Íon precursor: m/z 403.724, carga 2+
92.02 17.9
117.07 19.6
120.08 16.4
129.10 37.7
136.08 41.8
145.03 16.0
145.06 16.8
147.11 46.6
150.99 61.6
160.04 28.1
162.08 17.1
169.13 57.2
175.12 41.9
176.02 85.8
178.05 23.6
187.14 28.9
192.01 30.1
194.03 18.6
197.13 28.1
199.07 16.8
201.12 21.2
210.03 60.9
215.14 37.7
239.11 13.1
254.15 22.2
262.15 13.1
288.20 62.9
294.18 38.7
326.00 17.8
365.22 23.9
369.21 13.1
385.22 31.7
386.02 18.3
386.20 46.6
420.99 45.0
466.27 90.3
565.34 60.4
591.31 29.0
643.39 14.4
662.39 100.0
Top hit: SGPVTAFK
Reliability: confident
Competing matches: none
Modifications: none
Protein: Guanine nucleotide-binding protein-like 3 homolog (Ns1, Q8MT06)
Fragment assignments: 117.07 (a2), 120.08 (immonium F), 129.10 (y1-H2O), 145.06 (b2), 147.11 (y1), 254.15 (internal GPV), 294.18 (y2), 365.22 (y3), 369.21 (internal PVTA), 466.27 (y4), 565.34 (y5), 662.39 (y6)

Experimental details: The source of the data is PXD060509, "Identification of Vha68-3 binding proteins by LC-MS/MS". Sampled organism(s): Drosophila melanogaster. Conditions of this sample: strain: S2 cell line; material: cells; extract: anti-HA immunoprecipitate, in-gel digest. Digestion of the proteins employed trypsin. The peptides were measured on Orbitrap Fusion Lumos. Fragment peaks have been charge-reduced to 1+ wherever their charge could be determined.